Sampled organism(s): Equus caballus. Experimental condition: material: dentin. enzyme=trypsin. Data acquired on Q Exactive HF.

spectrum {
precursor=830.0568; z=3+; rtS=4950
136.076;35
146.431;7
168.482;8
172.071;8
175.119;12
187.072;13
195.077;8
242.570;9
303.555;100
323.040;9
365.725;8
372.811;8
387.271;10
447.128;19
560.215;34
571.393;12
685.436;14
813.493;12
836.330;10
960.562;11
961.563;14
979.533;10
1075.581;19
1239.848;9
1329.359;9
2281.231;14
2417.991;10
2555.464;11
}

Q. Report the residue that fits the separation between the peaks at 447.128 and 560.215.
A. For a gap of 113.087, the match is leucine or isoleucine (L/I), with residue mass 113.084.

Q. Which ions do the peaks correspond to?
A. 136.08 [Imm-Y], 172.07 [b1], 175.12 [y1], 187.07 [internal GE], 387.27 [y3], 447.13 [b3], 560.22 [b4], 571.39 [y5], 685.44 [y6], 813.49 [y7], 836.33 [b6], 960.56 [y8], 1075.58 [y9]

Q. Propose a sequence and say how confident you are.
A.
  (+57.02)-NC(+57.02)DLFEEVGEYDFQNALIVR, probability 0.90

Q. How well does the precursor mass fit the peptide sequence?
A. With a calculated m/z of 830.0532, the error comes to +4.4 ppm.

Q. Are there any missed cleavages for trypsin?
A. No site was missed.

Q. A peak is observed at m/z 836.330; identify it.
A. The identity of the m/z 836.330 peak is b6: the first 6 residues (NCDLFE), charge 1+.